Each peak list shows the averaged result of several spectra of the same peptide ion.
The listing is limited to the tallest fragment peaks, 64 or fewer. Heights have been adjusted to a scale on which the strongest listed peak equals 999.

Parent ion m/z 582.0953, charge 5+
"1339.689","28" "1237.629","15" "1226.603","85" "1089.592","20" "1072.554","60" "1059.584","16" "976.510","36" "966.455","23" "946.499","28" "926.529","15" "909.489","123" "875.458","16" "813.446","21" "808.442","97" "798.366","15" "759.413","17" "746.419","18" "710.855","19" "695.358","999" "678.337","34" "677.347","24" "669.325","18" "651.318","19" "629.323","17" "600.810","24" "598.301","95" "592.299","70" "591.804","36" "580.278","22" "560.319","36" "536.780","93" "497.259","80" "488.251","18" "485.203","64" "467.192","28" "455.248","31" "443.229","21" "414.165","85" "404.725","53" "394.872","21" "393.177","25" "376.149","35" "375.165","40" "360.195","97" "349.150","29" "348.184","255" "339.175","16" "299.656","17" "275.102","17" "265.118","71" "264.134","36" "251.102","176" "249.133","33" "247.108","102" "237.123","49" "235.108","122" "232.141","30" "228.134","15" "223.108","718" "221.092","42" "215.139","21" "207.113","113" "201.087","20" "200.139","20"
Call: SYYALAESVKNIFGYQYTIPTHQGR
Probability: 99%
Modifications: none; Calculated mass: 2905.4399 Da; Backbone bonds with an ion: 17 of 24; Protein: Tryptophanase (tnaA, P0A853); Location: 79-103; Protein's organism: Escherichia coli
Fragment matches:
200.139 → internal NI-CO
201.087 → internal AE
207.113 → internal YA-CO
215.139 → internal TI
221.092 → internal GY
223.108 → a2
228.134 → internal NI
232.141 → y2
235.108 → internal YA
237.123 → internal YT-CO
247.108 → internal YT-H2O
249.133 → y4++
251.102 → b2
265.118 → internal YT
299.656 → y5++
339.175 → y6-H2O++
348.184 → y6++
349.150 → internal GYQ
360.195 → y3
375.165 → internal QYT-H2O
393.177 → internal QYT
404.725 → y7++
414.165 → b3
455.248 → y8++
467.192 → b4-H2O
485.203 → b4
497.259 → y4
536.780 → y9++
580.278 → b5-H2O
591.804 → y10-H2O++
592.299 → y10-NH3++
600.810 → y10++
651.318 → b6-H2O
669.325 → b6
677.347 → y6-H2O
678.337 → y6-NH3
695.358 → y6
710.855 → y12++
798.366 → b7
808.442 → y7
909.489 → y8
966.455 → b9-H2O
1072.554 → y9
1226.603 → b11
1339.689 → b12

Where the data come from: The sample originates from Escherichia coli. Peptides were fragmented with HCD.